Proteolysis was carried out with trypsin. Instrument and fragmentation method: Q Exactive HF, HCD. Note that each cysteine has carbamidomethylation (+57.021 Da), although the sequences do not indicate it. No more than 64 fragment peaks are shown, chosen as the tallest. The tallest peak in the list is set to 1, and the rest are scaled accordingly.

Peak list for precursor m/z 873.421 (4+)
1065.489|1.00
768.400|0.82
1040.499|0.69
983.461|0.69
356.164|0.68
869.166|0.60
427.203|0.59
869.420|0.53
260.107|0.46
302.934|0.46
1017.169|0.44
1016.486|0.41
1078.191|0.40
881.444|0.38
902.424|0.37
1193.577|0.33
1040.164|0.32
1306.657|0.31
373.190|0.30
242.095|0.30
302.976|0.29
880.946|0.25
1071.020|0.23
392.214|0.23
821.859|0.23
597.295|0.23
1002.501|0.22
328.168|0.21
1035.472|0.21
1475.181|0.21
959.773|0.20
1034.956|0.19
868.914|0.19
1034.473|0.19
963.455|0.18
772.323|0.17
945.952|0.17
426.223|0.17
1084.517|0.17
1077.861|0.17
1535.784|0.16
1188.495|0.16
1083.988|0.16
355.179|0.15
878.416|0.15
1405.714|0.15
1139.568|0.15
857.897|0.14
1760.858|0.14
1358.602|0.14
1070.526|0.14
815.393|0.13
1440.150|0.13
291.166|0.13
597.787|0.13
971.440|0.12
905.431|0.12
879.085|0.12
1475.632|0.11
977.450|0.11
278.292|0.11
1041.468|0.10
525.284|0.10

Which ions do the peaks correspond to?
291.17 y3
392.21 y4
815.39 y7
902.42 y8
1065.49 y9
1193.58 y10
597.30 y10^2
1306.66 y11
1760.86 y15
880.95 y15^2
1070.53 y18^2
959.77 y24^3
983.46 y25^3
1016.49 y26^3
1040.16 y27^3
1077.86 y28^3
260.11 b2
373.19 b3
242.10 b2-H2O
355.18 b3-H2O
356.16 b3-NH3
427.20 b4-NH3
525.28 b5-H2O
1034.47 b18-H2O^2
1034.96 b18-NH3^2
1083.99 b19-H2O^2
868.91 p-H2O^4
869.17 p-NH3^4
869.42 p-NH3^4 isotope
881.44 y15^2 isotope
1040.50 y27^3 isotope
1071.02 y18^2 isotope
1078.19 y28^3 isotope

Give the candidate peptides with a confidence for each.
QMIAVADENQNHHLEPEEVLKYSEFFTGSK
How sure: high, 99%
Alternatives: -

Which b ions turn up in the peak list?
b2 and b3.

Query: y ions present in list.
y3, y4, y7, y8, y9, y10, y11, y15, y18, y24, y25, y26, y27 and y28.

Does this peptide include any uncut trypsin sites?
Missed cleavages: 1; C-terminal to K21.